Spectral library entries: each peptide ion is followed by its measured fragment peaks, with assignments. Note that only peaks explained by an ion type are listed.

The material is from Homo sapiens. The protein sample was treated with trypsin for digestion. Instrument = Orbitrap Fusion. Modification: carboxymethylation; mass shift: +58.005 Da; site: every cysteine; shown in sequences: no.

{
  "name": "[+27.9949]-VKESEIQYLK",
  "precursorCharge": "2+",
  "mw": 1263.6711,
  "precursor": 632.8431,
  "peak_list": [[129.102, 999, "y1-H2O"], [130.086, 151, "y1-NH3"], [136.076, 200, "immonium Y"], [147.113, 281, "y1"], [217.082, 71, "int ES"], [238.156, 348, "b2-H2O"], [258.146, 88, "int KE"], [260.197, 119, "y2"], [367.200, 175, "b3-H2O"], [385.210, 190, "b3"], [405.217, 85, "int IQY"], [423.262, 190, "y3"], [551.329, 89, "y4"], [569.322, 64, "y9++"], [569.820, 70, "y9++ iso1"], [601.297, 68, "b5"], [623.841, 276, "prec-H2O++"], [664.409, 161, "y5"], [793.450, 114, "y6"], [842.434, 69, "b7"], [880.483, 505, "y7"], [992.494, 88, "y8-NH3"], [1009.525, 419, "y8"]]
}
How sure: strong